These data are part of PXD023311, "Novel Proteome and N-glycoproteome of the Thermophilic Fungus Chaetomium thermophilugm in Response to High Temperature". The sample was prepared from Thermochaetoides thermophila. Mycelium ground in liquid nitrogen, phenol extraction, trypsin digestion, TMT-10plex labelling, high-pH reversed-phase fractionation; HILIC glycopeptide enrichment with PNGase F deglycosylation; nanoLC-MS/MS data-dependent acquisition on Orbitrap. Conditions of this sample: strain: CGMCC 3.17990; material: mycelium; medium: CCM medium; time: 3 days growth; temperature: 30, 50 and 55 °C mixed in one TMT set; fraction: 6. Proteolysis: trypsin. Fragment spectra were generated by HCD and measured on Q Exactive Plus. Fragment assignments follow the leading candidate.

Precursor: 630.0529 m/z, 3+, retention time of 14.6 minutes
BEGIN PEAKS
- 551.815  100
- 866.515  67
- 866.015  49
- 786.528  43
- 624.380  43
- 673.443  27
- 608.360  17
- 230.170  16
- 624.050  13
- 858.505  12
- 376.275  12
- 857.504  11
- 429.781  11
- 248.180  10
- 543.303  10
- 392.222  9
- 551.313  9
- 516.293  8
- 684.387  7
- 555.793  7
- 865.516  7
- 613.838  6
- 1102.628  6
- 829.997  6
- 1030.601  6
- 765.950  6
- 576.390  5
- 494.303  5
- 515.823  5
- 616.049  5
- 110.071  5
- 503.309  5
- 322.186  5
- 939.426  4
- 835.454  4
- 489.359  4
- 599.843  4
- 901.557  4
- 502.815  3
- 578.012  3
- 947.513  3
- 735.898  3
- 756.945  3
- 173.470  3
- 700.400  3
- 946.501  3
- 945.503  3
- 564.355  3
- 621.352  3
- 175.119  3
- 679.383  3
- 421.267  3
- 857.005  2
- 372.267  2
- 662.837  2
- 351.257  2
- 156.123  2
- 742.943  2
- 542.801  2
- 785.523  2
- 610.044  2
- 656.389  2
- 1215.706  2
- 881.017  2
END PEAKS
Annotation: y1 +K(tmt) at 376.275 | y2 +L at 489.359 | y3 +S at 576.390 | y4 +P at 673.443 | y5 +L at 786.528 | y6 +D at 901.557 | y7 +E at 1030.601 | b2²⁺ +(tmt)-K(tmt)R at 372.267 | b3²⁺ +D at 429.781 | b4²⁺ +E at 494.303 | b5 +D at 1102.628 | b5²⁺ at 551.815 | b6 +L at 1215.706 | b6²⁺ at 608.360 | b8²⁺ +PS at 700.400 | b9²⁺ +L at 756.945 | b3-NH3²⁺ at 421.267 | b5-NH3²⁺ at 543.303 | b6-NH3²⁺ at 599.843 | parent-H2O³⁺ at 624.050 | parent-NH3³⁺ at 624.380 | intact tag at 230.170
Putative peptide: (tmt)-K(tmt)RDEDLPSLK(tmt)
Assignment confidence: 99%
Could also be: n/a
Calculated monoisotopic mass: 1887.1398 Da
Error: -1.5 ppm
Bonds covered: 8 of 9
From protein: HMG box domain-containing protein (CTHT_0009550, G0S0C7)
Location: 153-162
Species: Chaetomium thermophilum
Precursor neutral mass: 1887.137 Da